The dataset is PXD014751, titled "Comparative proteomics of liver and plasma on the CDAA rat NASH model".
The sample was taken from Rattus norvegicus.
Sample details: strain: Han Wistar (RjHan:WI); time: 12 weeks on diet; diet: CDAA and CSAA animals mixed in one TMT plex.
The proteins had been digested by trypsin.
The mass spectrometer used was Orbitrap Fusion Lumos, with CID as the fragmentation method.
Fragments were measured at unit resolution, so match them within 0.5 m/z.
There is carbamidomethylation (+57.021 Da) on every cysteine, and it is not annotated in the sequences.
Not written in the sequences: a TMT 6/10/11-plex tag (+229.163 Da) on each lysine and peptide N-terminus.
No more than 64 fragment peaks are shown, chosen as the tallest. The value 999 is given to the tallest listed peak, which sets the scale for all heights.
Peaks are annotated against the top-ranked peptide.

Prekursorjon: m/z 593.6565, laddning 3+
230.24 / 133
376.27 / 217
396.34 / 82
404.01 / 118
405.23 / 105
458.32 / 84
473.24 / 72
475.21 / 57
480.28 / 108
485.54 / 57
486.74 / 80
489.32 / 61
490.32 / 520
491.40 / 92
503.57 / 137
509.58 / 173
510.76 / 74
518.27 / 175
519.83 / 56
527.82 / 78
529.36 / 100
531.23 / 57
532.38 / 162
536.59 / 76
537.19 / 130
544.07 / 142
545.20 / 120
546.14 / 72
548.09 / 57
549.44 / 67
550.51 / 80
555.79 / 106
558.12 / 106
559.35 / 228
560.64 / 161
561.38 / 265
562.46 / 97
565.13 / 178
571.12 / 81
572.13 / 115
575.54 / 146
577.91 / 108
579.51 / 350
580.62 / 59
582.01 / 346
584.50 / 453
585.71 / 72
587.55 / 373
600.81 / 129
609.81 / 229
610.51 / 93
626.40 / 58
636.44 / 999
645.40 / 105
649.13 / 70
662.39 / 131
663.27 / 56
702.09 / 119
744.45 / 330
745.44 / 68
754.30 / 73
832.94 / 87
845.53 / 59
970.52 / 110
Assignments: y1 +K at 376.27, y2 +N at 490.32, y3 +A at 561.38, y4 +T at 662.39, y7^2 +PEF at 518.27, b4 at 744.45, b6 +PE at 970.52, b7^2 +F at 559.35, b8^2 +T at 609.81, y2-NH3 at 473.24, y5-H2O^2 at 396.34, b8-H2O^2 at 600.81, b9-H2O^2 at 636.44, b9^2 or y4-NH3 at 645.40, p-H2O^3 at 587.55, y2+i at 491.40, y3+i at 562.46, y4+i at 663.27, b4+i at 745.44
Assignment: AAWWPEFTANK (prob. 0.99)
PTMs: only the fixed ones
Calculated monoisotopic mass: 1777.9557 Da
Explained intensity: 45%
Bond coverage: 6 of 10
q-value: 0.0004
From protein: Peroxisomal acyl-coenzyme A oxidase 3 (Acox3, Q63448)
Position in protein: 680-690
Species: Rattus norvegicus
Observed mass: 1777.948 Da
Stretches of unproven order: A1-W4, P5-E6